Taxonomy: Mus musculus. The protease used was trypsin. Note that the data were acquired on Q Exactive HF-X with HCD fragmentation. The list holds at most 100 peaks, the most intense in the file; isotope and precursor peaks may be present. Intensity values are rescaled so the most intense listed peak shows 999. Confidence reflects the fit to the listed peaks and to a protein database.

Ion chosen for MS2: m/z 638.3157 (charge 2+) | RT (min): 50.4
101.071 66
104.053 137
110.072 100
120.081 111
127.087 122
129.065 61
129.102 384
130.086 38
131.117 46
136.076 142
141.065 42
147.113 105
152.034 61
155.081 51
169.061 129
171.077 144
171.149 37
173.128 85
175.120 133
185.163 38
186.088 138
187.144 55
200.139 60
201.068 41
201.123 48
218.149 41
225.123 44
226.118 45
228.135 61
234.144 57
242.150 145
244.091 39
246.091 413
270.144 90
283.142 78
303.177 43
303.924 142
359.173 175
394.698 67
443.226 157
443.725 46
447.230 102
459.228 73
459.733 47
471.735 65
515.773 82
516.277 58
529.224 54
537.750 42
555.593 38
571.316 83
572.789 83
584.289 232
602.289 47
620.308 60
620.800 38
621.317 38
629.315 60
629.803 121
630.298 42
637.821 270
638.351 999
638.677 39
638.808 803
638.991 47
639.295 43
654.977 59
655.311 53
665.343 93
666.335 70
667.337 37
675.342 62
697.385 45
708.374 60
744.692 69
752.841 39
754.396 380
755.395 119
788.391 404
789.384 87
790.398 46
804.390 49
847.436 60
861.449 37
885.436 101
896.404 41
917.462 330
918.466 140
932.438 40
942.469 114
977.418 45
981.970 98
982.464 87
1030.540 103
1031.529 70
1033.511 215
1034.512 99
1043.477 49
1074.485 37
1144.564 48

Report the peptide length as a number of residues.
A total of 11 residues.

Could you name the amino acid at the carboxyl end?
Residue: arginine (R).

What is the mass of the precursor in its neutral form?
(m/z − 1.00728) × 2 = 1274.617 Da.

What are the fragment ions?
- b2, 246.091
- y7, 754.396
- y8, 917.462
- y5, 584.289
- b3, 359.173
- immonium Y, 136.076
- y8 isotope, 918.466
- immonium M, 104.053
- y1, 175.120
- p-NH3 2+, 629.803
- y7 isotope, 755.395
- y9, 1030.540
- y4, 447.230
- immonium H, 110.072
- y10 2+, 572.789
- y9 2+, 515.773
- y8 2+, 459.228
- immonium Q, 101.071
- p-H2O 2+, 629.315
- y9 2+ isotope, 516.277
- y10, 1144.564
- y8 2+ isotope, 459.733
- y6, 697.385
- y2, 303.177

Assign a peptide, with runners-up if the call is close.
1. MNLYGIHSGQR, confident, 99%

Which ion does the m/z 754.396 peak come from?
m/z 754.396 is y7: the last 7 residues (GIHSGQR), charge 1+.

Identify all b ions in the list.
b2 and b3.